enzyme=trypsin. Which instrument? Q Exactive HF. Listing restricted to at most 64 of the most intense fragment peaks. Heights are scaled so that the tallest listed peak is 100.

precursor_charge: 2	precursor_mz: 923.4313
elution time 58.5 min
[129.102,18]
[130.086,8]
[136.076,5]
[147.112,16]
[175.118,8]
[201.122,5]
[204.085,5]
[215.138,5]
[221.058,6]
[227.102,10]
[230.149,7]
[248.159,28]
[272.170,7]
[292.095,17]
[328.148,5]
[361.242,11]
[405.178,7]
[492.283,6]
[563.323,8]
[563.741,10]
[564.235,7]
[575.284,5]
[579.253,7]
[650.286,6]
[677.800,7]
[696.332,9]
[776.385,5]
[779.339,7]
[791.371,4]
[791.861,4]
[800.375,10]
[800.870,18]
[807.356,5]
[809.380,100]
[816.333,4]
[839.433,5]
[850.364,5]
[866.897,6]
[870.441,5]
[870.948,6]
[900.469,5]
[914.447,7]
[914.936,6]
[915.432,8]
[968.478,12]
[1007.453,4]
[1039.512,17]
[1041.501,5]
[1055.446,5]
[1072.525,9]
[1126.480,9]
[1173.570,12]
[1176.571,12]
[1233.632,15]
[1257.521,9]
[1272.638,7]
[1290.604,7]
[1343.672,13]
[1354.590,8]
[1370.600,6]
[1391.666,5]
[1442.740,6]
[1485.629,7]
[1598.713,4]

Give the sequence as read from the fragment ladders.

The uncharged mass of the precursor at m/z 923.4313 (2+) is 1844.848 Da.

y-ion ladder, read starting at the C-terminus, from H2O plus a proton (19.018):
y1 147.112: +128.094 = K
y2 248.159: +101.047 = T
y3 361.242: +113.083 = L/I
y4 492.283: +131.041 = M
y5 563.323: +71.040 = A
y7 839.433: +276.110 = a gap that could be E + F
y8 968.478: +129.045 = E
y9 1039.512: +71.034 = A
y10 1176.571: +137.059 = H
y11 1290.604: +114.033 = N
y12 1391.666: +101.062 = T
MH+ - last y ion: 454.19 = a gap, not read here

b ions: N-terminus first, starting mass one proton (1.007):
b? 807.356: +806.349 = a gap, not read here
b? 1007.453: +200.097 = a gap that could be A + E, or L/I + S, or T + V
b? 1354.590: +347.137 = a gap, not read here
b? 1485.629: +131.039 = M
b? 1598.713: +113.084 = L/I
Between the last b ion and the whole peptide (MH+ - H2O): 229.13 = a gap that could be K + T

So far the sequence reads [454.19]TNHAE[276.110]AMLTK, with masses in place of the unread parts. L = Leu or Ile.

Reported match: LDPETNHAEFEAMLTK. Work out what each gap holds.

454.19 Da is LDPE, whose residues add up to 454.206.
276.110 Da is FE, whose residues add up to 276.111.
Whole peptide: calculated 1844.861 Da, measured 1844.848.

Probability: 90%
Fragment annotation: y1-H2O 129.10 | y1-NH3 130.09 | y1 147.11 | a2 201.12 | internal LT 215.14 | internal PE 227.10 | y2-H2O 230.15 | y2 248.16 | internal PET 328.15 | y3 361.24 | y4 492.28 | y5 563.32 | internal PETNH 579.25 | internal PETNHA 650.29 | b12²⁺ 677.80 | y12²⁺ 696.33 | y14-H2O²⁺ 800.38 | y14-NH3²⁺ 800.87 | b7 807.36 | y14²⁺ 809.38 | y7 839.43 | y15²⁺ 866.90 | p-H2O²⁺ 914.45 | p-NH3²⁺ 914.94 | p-NH3²⁺ M+1 915.43 | y8 968.48 | b9 1007.45 | y9 1039.51 | y10 1176.57 | y11 1290.60 | b12 1354.59 | y12 1391.67 | b13 1485.63 | b14 1598.71